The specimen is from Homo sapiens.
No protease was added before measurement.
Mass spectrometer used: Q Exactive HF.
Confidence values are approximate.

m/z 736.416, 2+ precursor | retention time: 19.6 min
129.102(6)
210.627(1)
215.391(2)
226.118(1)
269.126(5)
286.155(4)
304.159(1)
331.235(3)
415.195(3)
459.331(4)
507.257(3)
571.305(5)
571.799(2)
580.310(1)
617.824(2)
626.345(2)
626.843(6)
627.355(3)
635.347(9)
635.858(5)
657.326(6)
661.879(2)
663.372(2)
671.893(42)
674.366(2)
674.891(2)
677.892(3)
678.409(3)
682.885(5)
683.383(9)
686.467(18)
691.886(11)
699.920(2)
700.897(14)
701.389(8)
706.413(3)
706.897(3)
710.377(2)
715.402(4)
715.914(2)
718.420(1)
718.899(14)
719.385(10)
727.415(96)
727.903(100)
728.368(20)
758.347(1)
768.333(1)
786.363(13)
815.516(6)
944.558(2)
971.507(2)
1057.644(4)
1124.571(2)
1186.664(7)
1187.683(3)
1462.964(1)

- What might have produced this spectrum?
  ERELEEARKKLA
Match probability: 99%

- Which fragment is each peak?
  - p-NH3++, 727.903
- p-H2O++, 727.415
- y11++, 671.893
- y6, 686.467
- b6, 786.363
- b11++, 691.886
- b11-NH3++, 683.383
- b10++, 635.347
- y10, 1186.664
- b10-NH3++, 626.843
- b5, 657.326
- y7, 815.516
- b11-H2O++, 682.885
- b9++, 571.305
- b2-NH3, 269.126
- b2, 286.155
- y9, 1057.644
- y4, 459.331
- b3, 415.195
- b8++, 507.257
- y3, 331.235
- y11-NH3++, 663.372
- b10-H2O++, 626.345
- y8, 944.558
- b9-NH3, 1124.571

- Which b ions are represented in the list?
  b2, b3, b5, b6, b8, b9, b10 and b11.